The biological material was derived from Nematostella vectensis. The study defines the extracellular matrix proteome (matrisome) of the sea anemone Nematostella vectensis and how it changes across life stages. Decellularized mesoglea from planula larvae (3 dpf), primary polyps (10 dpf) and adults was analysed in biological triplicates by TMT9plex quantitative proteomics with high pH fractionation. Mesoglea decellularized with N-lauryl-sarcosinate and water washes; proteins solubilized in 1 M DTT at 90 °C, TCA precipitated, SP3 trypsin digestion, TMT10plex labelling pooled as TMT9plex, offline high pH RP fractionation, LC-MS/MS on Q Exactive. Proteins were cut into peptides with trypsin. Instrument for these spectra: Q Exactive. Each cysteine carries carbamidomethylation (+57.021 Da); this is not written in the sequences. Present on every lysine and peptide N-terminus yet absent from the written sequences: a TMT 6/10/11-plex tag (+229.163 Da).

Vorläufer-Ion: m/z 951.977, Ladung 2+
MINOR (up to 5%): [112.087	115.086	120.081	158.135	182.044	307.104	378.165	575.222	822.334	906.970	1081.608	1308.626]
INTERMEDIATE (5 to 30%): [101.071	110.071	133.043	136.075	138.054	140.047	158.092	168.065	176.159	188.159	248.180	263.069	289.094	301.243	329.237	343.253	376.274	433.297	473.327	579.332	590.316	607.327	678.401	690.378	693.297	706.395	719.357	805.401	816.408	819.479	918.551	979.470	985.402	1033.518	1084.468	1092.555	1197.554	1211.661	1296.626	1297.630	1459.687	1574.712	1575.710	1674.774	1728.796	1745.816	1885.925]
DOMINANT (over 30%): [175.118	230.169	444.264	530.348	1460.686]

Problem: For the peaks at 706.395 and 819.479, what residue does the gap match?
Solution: With a residue mass of 113.084, leucine or isoleucine (L/I) matches the gap of 113.084.

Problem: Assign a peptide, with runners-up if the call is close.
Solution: VDYVLVYETCQER
Reliability: 99%
Other possibilities: none close

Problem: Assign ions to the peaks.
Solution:
  101.07 Imm-Q
  112.09 Imm-R-NH3
  133.04 Imm-C(cam)
  136.08 Imm-Y
  158.09 y(1)-NH3
  175.12 y(1)
  230.17 intact tag
  289.09 int CQ
  301.24 a(1)
  329.24 b(1)
  378.17 int DYV
  444.26 b(2)
  575.22 y(4)-NH3
  579.33 a(3)
  607.33 b(3)
  678.40 a(4)
  693.30 y(5)
  706.40 b(4)
  819.48 b(5)
  822.33 y(6)
  918.55 b(6)
  985.40 y(7)
  1081.61 b(7)
  1084.47 y(8)
  1197.55 y(9)
  1296.63 y(10)
  1459.69 y(11)
  1574.71 y(12)

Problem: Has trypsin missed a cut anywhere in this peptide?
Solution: It has none.

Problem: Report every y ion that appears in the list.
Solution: y1, y5, y6, y7, y8, y9, y10, y11 and y12.

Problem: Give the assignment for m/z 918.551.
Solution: m/z 918.551 corresponds to b(6), i.e. the first 6 residues (VDYVLV), charge 1+.